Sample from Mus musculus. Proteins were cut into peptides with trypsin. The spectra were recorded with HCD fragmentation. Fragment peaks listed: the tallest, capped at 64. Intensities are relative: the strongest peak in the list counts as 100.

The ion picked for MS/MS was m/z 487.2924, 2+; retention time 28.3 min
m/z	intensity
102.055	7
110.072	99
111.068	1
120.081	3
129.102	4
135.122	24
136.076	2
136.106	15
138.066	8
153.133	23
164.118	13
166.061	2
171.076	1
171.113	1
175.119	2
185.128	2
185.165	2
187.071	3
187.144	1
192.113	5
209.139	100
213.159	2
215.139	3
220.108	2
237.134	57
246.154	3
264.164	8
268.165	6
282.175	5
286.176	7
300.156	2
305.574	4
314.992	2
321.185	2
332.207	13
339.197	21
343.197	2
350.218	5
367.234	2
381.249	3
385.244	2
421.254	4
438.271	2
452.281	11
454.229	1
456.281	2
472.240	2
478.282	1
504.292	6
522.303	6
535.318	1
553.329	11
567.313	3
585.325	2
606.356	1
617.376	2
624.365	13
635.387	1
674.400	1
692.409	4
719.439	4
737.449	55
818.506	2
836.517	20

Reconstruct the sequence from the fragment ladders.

The precursor's neutral mass is 972.570 Da, given m/z 487.2924 and charge 2+.

y ions read from the C-terminal end; the starting point is water plus a proton (19.018):
y1 153.133: +134.115 = K(+6.02)
y2 282.175: +129.042 = E
y3 339.197: +57.022 = G
y4 452.281: +113.084 = L/I
y5 553.329: +101.048 = T
y6 624.365: +71.036 = A
y7 737.449: +113.084 = L/I
y8 836.517: +99.068 = V
The whole peptide (MH+) lies 137.06 above the last y ion, matching H

In the b series, reading runs from the N-terminus and begins at a proton (1.007):
b2 237.134: +236.127 = perhaps H + V (order unknown)
b3 350.218: +113.084 = L/I
b4 421.254: +71.036 = A
b5 522.303: +101.049 = T
b6 635.387: +113.084 = L/I
b7 692.409: +57.022 = G
Subtract the last b ion from the whole peptide (MH+, less water): 263.16 = a gap of unknown composition

Peptide: HVLATLGEK[Label:13C(6)] | calculated mass: 972.570 Da. The masses do not tell L from I, so that choice is not read from the ladders.

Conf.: secure
Peak assignments: 102.055 -> immonium E; 110.072 -> immonium H; 135.122 -> y1-H2O; 136.106 -> y1-NH3; 153.133 -> y1; 171.113 -> int(LG); 185.128 -> int(LA); 185.165 -> int(VL-CO); 187.071 -> int(GE); 187.144 -> int(TL-CO); 209.139 -> a2; 213.159 -> int(VL); 215.139 -> int(TL); 237.134 -> b2; 264.164 -> y2-H2O; 268.165 -> y5-H2O(2+); 282.175 -> y2; 286.176 -> int(LAT); 300.156 -> int(LGE); 321.185 -> y3-H2O; 332.207 -> b3-H2O; 339.197 -> y3; 343.197 -> int(ATLG); 350.218 -> b3; 385.244 -> int(VLAT); 421.254 -> b4; 452.281 -> y4; 478.282 -> prec-H2O(2+); 504.292 -> b5-H2O; 522.303 -> b5; 535.318 -> y5-H2O; 553.329 -> y5; 606.356 -> y6-H2O; 617.376 -> b6-H2O; 624.365 -> y6; 635.387 -> b6; 674.400 -> b7-H2O; 692.409 -> b7; 719.439 -> y7-H2O; 737.449 -> y7; 818.506 -> y8-H2O; 836.517 -> y8